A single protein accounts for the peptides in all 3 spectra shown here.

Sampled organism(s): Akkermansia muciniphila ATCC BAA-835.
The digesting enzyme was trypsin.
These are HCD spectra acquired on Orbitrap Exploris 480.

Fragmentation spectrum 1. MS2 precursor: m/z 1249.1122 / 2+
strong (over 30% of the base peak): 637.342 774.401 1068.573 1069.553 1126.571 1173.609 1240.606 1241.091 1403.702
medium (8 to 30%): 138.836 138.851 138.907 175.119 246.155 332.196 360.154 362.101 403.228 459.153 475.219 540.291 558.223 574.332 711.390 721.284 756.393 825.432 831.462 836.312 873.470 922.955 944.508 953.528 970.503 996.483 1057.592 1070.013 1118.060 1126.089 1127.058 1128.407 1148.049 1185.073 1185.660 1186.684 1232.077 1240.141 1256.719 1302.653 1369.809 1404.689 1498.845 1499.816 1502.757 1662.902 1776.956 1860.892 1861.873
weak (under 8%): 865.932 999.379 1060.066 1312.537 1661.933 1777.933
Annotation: 332.196 -> y3, 403.228 -> y4, 540.291 -> y5, 637.342 -> y6, 774.401 -> y7, 873.470 -> y8, 944.508 -> y9, 1057.592 -> y10, 1256.719 -> y12, 1369.809 -> y13, 1498.845 -> y14, 1661.933 -> y15, 831.462 -> y15^2, 1776.956 -> y16, 970.503 -> y17^2, 1068.573 -> y19^2, 1126.089 -> y20^2, 362.101 -> b3, 459.153 -> b4, 558.223 -> b5, 721.284 -> b6, 836.312 -> b7, 999.379 -> b8, 1128.407 -> b9, 1312.537 -> b11, 1860.892 -> b16, 1060.066 -> y19-17^2, 1240.606 -> parent-17^2, 475.219 -> internal DPVY
Proposed sequence: MDDPVYDYELAKLAVHPHAQGK - near certain

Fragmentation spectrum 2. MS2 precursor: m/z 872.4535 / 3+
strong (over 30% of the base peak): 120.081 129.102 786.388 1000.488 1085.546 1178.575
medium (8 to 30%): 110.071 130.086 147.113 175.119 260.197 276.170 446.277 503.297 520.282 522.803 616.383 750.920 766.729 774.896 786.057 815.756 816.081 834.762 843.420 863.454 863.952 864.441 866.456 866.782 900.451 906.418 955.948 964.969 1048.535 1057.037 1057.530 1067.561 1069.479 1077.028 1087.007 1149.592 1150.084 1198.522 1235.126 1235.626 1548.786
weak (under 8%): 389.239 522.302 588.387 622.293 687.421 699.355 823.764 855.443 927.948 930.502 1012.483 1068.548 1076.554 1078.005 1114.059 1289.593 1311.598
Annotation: 147.113 -> y1, 260.197 -> y2, 389.239 -> y3, 520.282 -> y4, 1548.786 -> y13, 774.896 -> y13^2, 843.420 -> y14^2, 900.451 -> y15^2, 964.969 -> y16^2, 1000.488 -> y17^2, 1057.037 -> y18^2, 1085.546 -> y19^2, 1149.592 -> y20^2, 766.729 -> y20^3, 815.756 -> y21^3, 834.762 -> y22^3, 446.277 -> b4, 503.297 -> b5, 616.383 -> b6, 687.421 -> b7, 930.502 -> b9, 1067.561 -> b10, 1048.535 -> b19^2, 1114.059 -> b20^2, 1178.575 -> b21^2, 1235.126 -> b22^2, 129.102 -> y1-18, 130.086 -> y1-17, 955.948 -> y16-18^2, 1077.028 -> y19-17^2, 588.387 -> a6, 866.456 -> parent-18^3, 866.782 -> parent-17^3, 276.170 -> internal FK, 110.071 -> immonium H, 120.081 -> immonium F, 1057.530 -> y18^2 M+1, 1150.084 -> y20^2 M+1, 1235.626 -> b22^2 M+1
Proposed sequence: LGFKGLAENHPAYERGNIQMELK - near certain

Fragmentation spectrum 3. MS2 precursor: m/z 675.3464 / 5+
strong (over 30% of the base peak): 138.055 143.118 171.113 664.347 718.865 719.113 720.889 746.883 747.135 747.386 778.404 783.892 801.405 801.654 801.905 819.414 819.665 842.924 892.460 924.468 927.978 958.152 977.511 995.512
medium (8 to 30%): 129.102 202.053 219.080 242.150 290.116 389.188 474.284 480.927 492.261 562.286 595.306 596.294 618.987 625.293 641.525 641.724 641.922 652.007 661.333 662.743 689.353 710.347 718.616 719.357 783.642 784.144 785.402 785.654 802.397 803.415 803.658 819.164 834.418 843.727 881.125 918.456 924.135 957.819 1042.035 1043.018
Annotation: 474.284 -> y3, 492.261 -> y7^2, 664.347 -> y10^2, 720.889 -> y11^2, 480.927 -> y11^3, 778.404 -> y12^2, 842.924 -> y13^2, 562.286 -> y13^3, 892.460 -> y14^2, 595.306 -> y14^3, 927.978 -> y15^2, 618.987 -> y15^3, 977.511 -> y16^2, 652.007 -> y16^3, 1042.035 -> y17^2, 881.125 -> y22^3, 924.135 -> y23^3, 957.819 -> y24^3, 995.512 -> y25^3, 171.113 -> b2, 242.150 -> b3, 389.188 -> b4, 596.294 -> b11^2, 710.347 -> b13^2, 834.418 -> y13-17^2, 143.118 -> a2, 219.080 -> internal AM[Oxidation], 290.116 -> internal AAM[Oxidation], 924.468 -> y23^3 M+1, 958.152 -> y24^3 M+1
Proposed sequence: VAAM[Oxidation]LTELCKDVEVAVEDISKETRHDLWR - near certain

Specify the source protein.
Transcriptional regulator, MarR family with acetyltransferase activity (Amuc_0834, B2UQD2).

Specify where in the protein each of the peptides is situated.
VAAMLTELCKDVEVAVEDISKETRHDLWR (107-135), MDDPVYDYELAKLAVHPHAQGK (232-253), LGFKGLAENHPAYERGNIQMELK (293-315).

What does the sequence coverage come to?
Coverage by residue: 74 of 318 (23%).